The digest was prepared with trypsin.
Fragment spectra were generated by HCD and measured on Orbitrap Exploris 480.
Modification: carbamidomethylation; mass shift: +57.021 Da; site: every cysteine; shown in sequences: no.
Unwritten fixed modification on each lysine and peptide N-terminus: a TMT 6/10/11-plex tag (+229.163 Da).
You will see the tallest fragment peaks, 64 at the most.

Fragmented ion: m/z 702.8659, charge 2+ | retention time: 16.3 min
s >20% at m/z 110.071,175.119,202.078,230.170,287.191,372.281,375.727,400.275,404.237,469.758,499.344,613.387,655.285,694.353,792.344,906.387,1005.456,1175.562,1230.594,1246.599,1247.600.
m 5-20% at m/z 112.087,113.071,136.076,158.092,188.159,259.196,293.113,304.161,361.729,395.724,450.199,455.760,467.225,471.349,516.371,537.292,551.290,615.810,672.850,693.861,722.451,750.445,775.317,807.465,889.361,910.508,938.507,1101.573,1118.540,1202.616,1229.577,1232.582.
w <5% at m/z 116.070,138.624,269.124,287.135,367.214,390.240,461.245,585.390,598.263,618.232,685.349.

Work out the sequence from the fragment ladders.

Neutral mass 1403.717 Da (precursor m/z 702.8659, 2+).

The y series is read from the C-terminus and starts from water plus a proton (19.018):
y1 175.119: +156.101 = R
y2 304.161: +129.042 = E
y3 467.225: +163.064 = Y
y4 598.263: +131.038 = M
y5 655.285: +57.022 = G
y6 792.344: +137.059 = H
y7 906.387: +114.043 = N
y8 1005.456: +99.069 = V
y9 1118.540: +113.084 = L/I
Taking the last y ion from MH+ leaves 286.18 = G with the terminal +229.16

b ladder from the N-terminus, baseline proton = 1.007:
b1 287.191: +286.184 = G with the terminal +229.16
b2 400.275: +113.084 = L/I
b3 499.344: +99.069 = V
b4 613.387: +114.043 = N
b5 750.445: +137.058 = H
b6 807.465: +57.020 = G
b7 938.507: +131.042 = M
b8 1101.573: +163.066 = Y
Last b ion to whole peptide (MH+, less water): 285.14 = a mass that would fit E + R, or V + W

Peptide match GIVNHGMYER; calc. mass 1403.718 Da. Caveat: nothing in these steps tells L from I.

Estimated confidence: near certain
Matched peaks: 175.119 is y1, 304.161 is y2, 467.225 is y3, 598.263 is y4, 655.285 is y5, 792.344 is y6, 906.387 is y7, 1005.456 is y8, 1118.540 is y9, 287.191 is b1, 400.275 is b2, 499.344 is b3, 613.387 is b4, 750.445 is b5, 375.727 is b5 2+, 807.465 is b6, 404.237 is b6 2+, 938.507 is b7, 469.758 is b7 2+, 1101.573 is b8, 551.290 is b8 2+, 615.810 is b9 2+, 158.092 is y1-NH3, 287.135 is y2-NH3, 450.199 is y3-NH3, 775.317 is y6-NH3, 889.361 is y7-NH3, 367.214 is b5-NH3 2+, 395.724 is b6-NH3 2+, 461.245 is b7-NH3 2+, 259.196 is a1, 372.281 is a2, 471.349 is a3, 585.390 is a4, 722.451 is a5, 910.508 is a7, 693.861 is parent-H2O 2+, 694.353 is parent-NH3 2+, 293.113 is int. YE, 110.071 is Imm-H, 112.087 is Imm-R-NH3, 136.076 is Imm-Y, 230.170 is whole tag